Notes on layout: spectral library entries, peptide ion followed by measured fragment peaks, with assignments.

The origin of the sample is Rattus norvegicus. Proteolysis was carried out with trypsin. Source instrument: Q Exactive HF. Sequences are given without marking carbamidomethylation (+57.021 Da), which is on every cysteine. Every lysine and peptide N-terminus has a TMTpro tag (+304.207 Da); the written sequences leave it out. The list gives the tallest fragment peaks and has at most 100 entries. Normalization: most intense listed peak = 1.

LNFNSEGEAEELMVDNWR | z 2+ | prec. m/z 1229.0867
(110.071,0.012)
(120.081,0.013) imm. F
(121.028,0.010)
(136.076,0.012)
(138.055,0.200)
(144.066,0.026)
(158.092,0.012) y1-NH3
(159.092,0.014) imm. W
(168.065,0.061)
(175.119,0.084) y1
(179.170,0.015)
(186.076,0.046)
(204.087,0.137)
(230.170,0.058)
(232.177,0.019)
(233.180,0.041)
(274.092,0.036)
(292.102,0.011)
(304.230,0.012)
(305.214,0.109) intact tag
(323.225,0.040)
(330.129,0.011) int EAE
(344.172,0.022) y2-NH3
(348.257,0.024)
(361.198,0.034) y2
(366.139,0.036)
(390.304,0.095) a1
(418.298,0.200) b1
(451.320,0.033)
(458.214,0.040) y3-NH3
(475.241,0.403) y3
(504.346,0.014) a2
(532.342,0.116) b2
(573.241,0.014) y4-NH3
(590.267,0.059) y4
(595.303,0.010)
(651.414,0.054) a3
(679.409,0.078) b3
(689.337,0.015) y5
(690.339,0.030)
(765.456,0.017) a4
(793.452,0.038) b4
(794.455,0.061)
(820.377,0.016) y6
(821.380,0.045)
(853.488,0.011)
(880.485,0.053) b5
(907.504,0.013)
(933.461,0.030) y7
(934.463,0.038)
(935.463,0.052)
(981.529,0.017) a6
(991.505,0.012)
(1009.528,0.085) b6
(1010.000,0.010)
(1063.504,0.094)
(1066.546,0.027) b7
(1178.562,0.013) b8-NH3
(1192.551,0.036)
(1196.595,0.072)
(1263.584,0.134)
(1267.635,0.033)
(1392.625,0.014)
(1396.674,0.040)
(1449.648,0.186)
(1525.714,0.070)
(1578.691,0.060)
(1638.800,0.038)
(1666.726,0.096)
(1762.737,0.028)
(1770.834,0.016)
(1779.766,0.081)
(1927.837,0.052)
(1984.929,0.021)
(2024.851,0.021)
(2041.881,0.082)
(2154.958,0.012)
(2227.999,0.010)
(2229.996,0.014)
(2281.014,0.041)
(2285.010,0.045)
(2298.034,0.137)
(2302.043,0.207)
(2331.031,0.010)
(2424.122,0.036)
(2442.150,0.268)
(2459.169,1.000)
Est. probability: 99%

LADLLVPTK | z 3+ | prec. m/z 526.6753
(110.071,0.020)
(120.081,0.046)
(136.076,0.093)
(159.092,0.015)
(171.113,0.056) int PT-CO
(199.107,0.030) int PT
(230.170,0.036)
(232.177,0.014)
(233.180,0.022)
(305.214,0.057) intact tag
(388.288,0.022)
(390.303,0.027) a1
(392.246,0.010)
(418.298,0.111) b1
(440.282,0.017)
(451.320,0.277) y1
(469.320,0.010)
(489.335,0.057) b2
(491.291,0.012)
(496.272,0.011)
(518.324,0.017)
(533.841,0.030)
(534.350,0.030)
(552.367,0.381) y2
(562.352,0.094)
(603.359,0.013)
(604.362,0.809) b3
(631.410,0.031) y3-H2O
(648.418,0.011)
(649.420,0.929) y3
(689.452,0.069) a4
(716.445,0.013)
(717.446,1.000) b4
(748.489,0.035) y4
(802.535,0.078) a5
(824.547,0.023)
(830.530,0.542) b5
(901.602,0.011) a6
(929.598,0.054) b6
(938.634,0.015)
(1122.629,0.011)
(1126.641,0.013)
(1214.746,0.037)
(1273.783,0.021)
(1283.767,0.053)
(1301.776,0.046)
Est. probability: 99%

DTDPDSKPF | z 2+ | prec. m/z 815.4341
(110.071,0.094)
(174.153,0.012)
(178.166,0.018)
(179.170,0.021)
(230.170,0.155)
(232.177,0.058)
(233.180,0.089)
(263.139,0.064) y2
(305.214,0.200) intact tag
(323.225,0.072)
(348.257,0.018)
(388.288,0.150)
(420.241,0.225) b1
(434.257,0.022)
(451.320,0.034)
(461.303,0.022)
(492.347,0.017)
(520.341,0.119)
(521.288,0.055) b2
(538.351,0.018)
(564.330,0.024)
(571.283,0.013)
(571.316,0.021)
(572.285,0.038)
(576.299,0.014)
(618.306,0.029) b3-H2O
(635.313,0.035)
(636.315,0.955) b3
(661.365,0.015)
(663.363,0.015)
(669.362,0.016)
(672.363,0.012)
(675.363,0.064) b7-H2O++
(695.441,0.099) y3
(700.359,0.069)
(704.426,0.065)
(714.411,0.047)
(732.421,0.251) int PDSK
(741.901,0.034)
(751.363,0.015)
(752.364,0.022)
(764.461,0.020) y4-H2O
(765.389,0.018)
(776.414,0.013)
(782.472,0.304) y4
(791.388,0.039)
(809.422,0.047)
(833.416,0.039)
(834.417,0.088)
(836.424,0.025)
(837.416,0.083)
(837.425,0.102)
(847.392,0.012)
(848.395,0.363) b5
(878.534,0.028)
(891.447,0.021)
(897.500,0.022) y5
(899.491,0.017)
(907.429,0.016) a6
(908.490,0.024)
(917.415,0.035) b6-H2O
(934.443,0.029)
(935.426,0.098) b6
(936.484,0.022)
(948.490,0.024)
(952.453,0.150)
(976.542,0.029) y6-H2O
(993.551,0.015)
(994.552,0.646) y6
(1063.525,0.021)
(1064.506,0.027)
(1109.579,0.027) y7
(1135.559,0.024)
(1138.573,0.017)
(1160.580,0.012)
(1164.592,0.012)
(1165.591,0.013)
(1170.564,0.019)
(1177.577,0.014)
(1178.591,0.057)
(1181.602,0.061)
(1188.580,0.067)
(1192.591,0.133)
(1206.591,0.270)
(1210.610,0.395)
(1303.646,0.022)
(1309.588,0.013)
(1325.653,0.041)
(1339.734,0.162) a7
(1367.728,0.397) b7
(1397.689,0.035)
(1400.698,0.034)
(1450.708,0.073)
(1454.720,0.057)
(1468.722,0.435)
(1471.733,0.644)
(1498.735,0.017)
(1505.722,0.018)
(1611.848,0.051)
(1629.859,1.000) parent
Est. probability: 99%

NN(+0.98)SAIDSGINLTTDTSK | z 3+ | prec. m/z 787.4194
(110.071,0.088)
(120.081,0.046)
(136.076,0.328)
(138.055,0.030)
(175.119,0.052)
(200.139,0.028)
(215.139,0.026)
(228.134,0.040)
(229.118,0.030)
(230.170,0.096)
(232.177,0.033)
(233.180,0.066)
(237.123,0.060)
(265.118,0.033)
(270.145,0.029)
(288.083,0.061)
(305.214,0.106) intact tag
(323.225,0.148)
(327.130,0.035)
(330.166,0.032)
(348.257,0.038)
(359.120,0.026)
(388.288,0.051)
(401.166,0.058)
(418.298,0.055)
(419.257,0.400) b1
(442.157,0.060)
(450.317,0.028)
(451.320,0.572) y1
(460.167,0.030)
(484.324,0.046)
(489.336,0.060)
(502.214,0.050)
(521.355,0.033)
(522.357,0.571)
(539.355,0.027)
(556.262,0.030)
(560.373,0.126)
(592.393,0.038)
(593.394,0.612)
(621.316,0.052) b3
(639.400,0.098) y3
(645.353,0.345)
(674.341,0.042) b4-H2O
(692.354,0.205) b4
(706.479,0.155)
(728.310,0.054)
(728.390,0.193)
(736.416,0.026) y4-H2O
(746.401,0.500)
(779.444,0.028)
(793.510,0.136)
(805.437,0.208) b5
(827.498,0.030)
(831.491,0.027)
(837.464,0.031) y5-H2O
(839.472,0.029)
(841.474,0.196)
(855.474,0.156) y5
(859.485,0.409)
(880.542,0.167)
(920.461,0.136) b6
(956.501,0.036)
(956.523,0.152) y6
(974.512,0.263)
(1007.496,0.045) b7
(1031.532,0.122)
(1043.609,0.056)
(1046.507,0.095) b8-H2O
(1064.517,0.273) b8
(1074.693,0.133)
(1091.594,0.033)
(1128.548,0.102)
(1146.560,0.262)
(1177.602,0.086) b9
(1183.651,0.029) y8
(1199.587,0.043)
(1217.597,0.232)
(1272.640,0.037)
(1274.625,0.035) b10-NH3
(1279.796,0.031)
(1282.624,0.076)
(1291.644,0.050) b10
(1300.634,0.371)
(1318.645,0.241)
(1337.811,0.026)
(1385.708,0.060)
(1404.729,0.091) b11
(1413.771,0.331)
(1417.782,0.228)
(1435.701,0.063)
(1442.764,0.037)
(1463.696,0.043)
(1532.720,0.034)
(1574.907,1.000)
(1852.076,0.031)
(1880.072,0.065)
(2200.153,0.033)
(2260.264,0.089)
(2263.278,0.035)
Est. probability: 90%
Lower-ranked matches: N(+0.98)NSAIDSGINLTTDTSK (5%)